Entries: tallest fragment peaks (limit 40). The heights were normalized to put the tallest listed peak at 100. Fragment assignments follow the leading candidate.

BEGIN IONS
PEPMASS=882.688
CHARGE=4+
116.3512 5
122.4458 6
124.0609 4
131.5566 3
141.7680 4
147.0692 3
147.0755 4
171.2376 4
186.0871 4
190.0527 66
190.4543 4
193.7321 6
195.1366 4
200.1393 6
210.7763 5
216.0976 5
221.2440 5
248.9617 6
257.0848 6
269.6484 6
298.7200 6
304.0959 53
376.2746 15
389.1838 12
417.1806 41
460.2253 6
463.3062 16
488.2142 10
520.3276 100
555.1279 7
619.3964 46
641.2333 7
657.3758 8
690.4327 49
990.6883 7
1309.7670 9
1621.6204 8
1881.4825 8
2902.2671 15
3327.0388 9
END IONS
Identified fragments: 186.0871 = internal-GQ, 190.0527 = b1, 216.0976 = internal-SQ, 304.0959 = b2, 376.2746 = y1, 389.1838 = a3, 417.1806 = b3, 463.3062 = y2, 488.2142 = b4, 520.3276 = y3, 619.3964 = y4, 690.4327 = y5
Leading candidate: [+42.0106]-M[+15.9949]NLASQSGEAGAGQLLFANFNQDNTSLAVGSK[+229.1629], strong
PTMs: acetylation on the N-terminus, oxidation on M1 and a TMT 6/10/11-plex tag on K32
Matched intensity: 71%
Bonds covered: 9 of 31
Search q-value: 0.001
Protein match: Isoform 2 of WD repeat domain phosphoinositide-interacting protein 2 (WIPI2, Q9Y4P8-2)
Protein positions: 1-32
Protein's organism: Homo sapiens
Neutral mass: 3526.723 Da
Stretches of unproven order: S5-L27

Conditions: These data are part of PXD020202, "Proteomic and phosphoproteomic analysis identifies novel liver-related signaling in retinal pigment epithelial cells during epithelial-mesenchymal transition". Origin (species): Homo sapiens. Recorded for this sample: strain: hiPSC-derived retinal pigment epithelium (from IMR-90 fibroblast iPSCs); material: cells. Proteolysis was carried out with trypsin. Spectra were acquired on Q Exactive. Peaks come from MaxQuant's processed lists, in which most multiply charged fragments are given as 1+.